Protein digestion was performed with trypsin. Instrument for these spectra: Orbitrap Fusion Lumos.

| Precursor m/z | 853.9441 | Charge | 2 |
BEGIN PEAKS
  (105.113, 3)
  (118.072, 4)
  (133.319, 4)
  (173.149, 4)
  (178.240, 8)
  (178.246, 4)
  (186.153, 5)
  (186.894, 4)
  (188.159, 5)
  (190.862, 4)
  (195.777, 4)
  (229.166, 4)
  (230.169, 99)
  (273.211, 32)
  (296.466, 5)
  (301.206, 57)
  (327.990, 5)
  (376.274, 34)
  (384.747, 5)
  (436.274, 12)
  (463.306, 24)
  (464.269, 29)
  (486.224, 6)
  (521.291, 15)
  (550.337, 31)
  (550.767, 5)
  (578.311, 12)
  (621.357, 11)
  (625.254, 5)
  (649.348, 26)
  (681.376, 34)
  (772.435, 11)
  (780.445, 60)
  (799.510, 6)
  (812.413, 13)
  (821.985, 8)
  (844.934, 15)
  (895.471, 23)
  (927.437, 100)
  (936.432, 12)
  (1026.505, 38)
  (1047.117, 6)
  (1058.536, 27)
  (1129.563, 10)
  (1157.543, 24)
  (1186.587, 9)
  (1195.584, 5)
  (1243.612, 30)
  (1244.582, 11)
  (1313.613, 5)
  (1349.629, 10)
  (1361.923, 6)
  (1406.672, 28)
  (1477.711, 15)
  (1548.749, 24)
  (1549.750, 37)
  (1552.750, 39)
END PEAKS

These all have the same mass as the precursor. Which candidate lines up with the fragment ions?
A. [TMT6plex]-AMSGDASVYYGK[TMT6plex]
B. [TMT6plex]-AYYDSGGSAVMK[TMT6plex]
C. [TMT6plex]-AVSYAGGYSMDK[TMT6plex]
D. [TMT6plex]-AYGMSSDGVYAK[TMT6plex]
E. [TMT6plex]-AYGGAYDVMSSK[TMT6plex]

E
The counts of b and y ions that match are 3 for A, 5 for B, 3 for C, 7 for D and 21 for E.

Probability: 99%
Fragment assignments:
230.169: whole tag
273.211: a1
301.206: b1
376.274: y1
436.274: a2
463.306: y2
464.269: b2
521.291: b3
550.337: y3
578.311: b4
621.357: a5
649.348: b5
681.376: y4
780.445: y5
812.413: b6
844.934: parent-H2O++
895.471: y6
927.437: b7
1026.505: b8
1058.536: y7
1129.563: y8
1157.543: b9
1186.587: y9
1243.612: y10
1244.582: b10
1406.672: y11